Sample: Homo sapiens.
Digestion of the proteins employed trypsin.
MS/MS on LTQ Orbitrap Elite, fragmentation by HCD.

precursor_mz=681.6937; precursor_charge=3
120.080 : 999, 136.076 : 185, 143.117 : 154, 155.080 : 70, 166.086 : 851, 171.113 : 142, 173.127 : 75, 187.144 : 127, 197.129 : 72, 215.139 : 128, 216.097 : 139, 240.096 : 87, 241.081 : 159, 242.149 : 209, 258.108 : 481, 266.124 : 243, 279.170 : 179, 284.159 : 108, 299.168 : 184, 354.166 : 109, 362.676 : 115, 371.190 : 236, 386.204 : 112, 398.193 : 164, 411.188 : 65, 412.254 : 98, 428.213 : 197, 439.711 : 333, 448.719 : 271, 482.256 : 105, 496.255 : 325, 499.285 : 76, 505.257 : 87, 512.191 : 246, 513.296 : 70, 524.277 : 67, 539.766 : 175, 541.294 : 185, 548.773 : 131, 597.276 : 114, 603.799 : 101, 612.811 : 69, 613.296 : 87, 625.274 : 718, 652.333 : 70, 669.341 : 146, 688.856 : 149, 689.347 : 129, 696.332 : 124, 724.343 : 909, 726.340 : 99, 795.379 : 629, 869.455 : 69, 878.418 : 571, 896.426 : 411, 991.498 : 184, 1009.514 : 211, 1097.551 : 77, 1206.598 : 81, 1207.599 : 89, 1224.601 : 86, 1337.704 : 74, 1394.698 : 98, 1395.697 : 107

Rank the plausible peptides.
HQMDLVATLSQLGLQELF
Probability: 0.99

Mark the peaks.
120.080  Imm-F
143.117  int(VA-CO)
166.086  y1
171.113  int(VA)
187.144  int(TL-CO)
197.129  int(TL-H2O)
215.139  int(TL)
216.097  int(SQ)
240.096  int(QE-H2O)
242.149  int(QL)
258.108  int(QE)
266.124  b2
279.170  y2
299.168  int(QLG)
354.166  b6-NH3^2+
362.676  b6^2+
371.190  int(LQE)
386.204  int(SQLG)
398.193  b7^2+
412.254  int(QLGL)
428.213  int(GLQE)
439.711  b8-H2O^2+
448.719  b8^2+
496.255  b9-H2O^2+
505.257  b9^2+
512.191  b4
539.766  b10-H2O^2+
548.773  b10^2+
597.276  a5
603.799  b11-H2O^2+
612.811  b11^2+
625.274  b5
669.341  b12^2+
688.856  b13-H2O^2+
689.347  y6-NH3
724.343  b6
795.379  b7
878.418  b8-H2O
896.426  b8
991.498  b9-H2O
1009.514  b9
1206.598  b11-H2O
1207.599  b11-H2O 13C
1224.601  b11
1394.698  b13
1395.697  b13 13C

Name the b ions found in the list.
b2, b4, b5, b6, b7, b8, b9, b10, b11, b12 and b13.

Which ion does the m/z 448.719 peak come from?
It is b8^2+ at m/z 448.719: the first 8 residues (HQMDLVAT), charge 2+.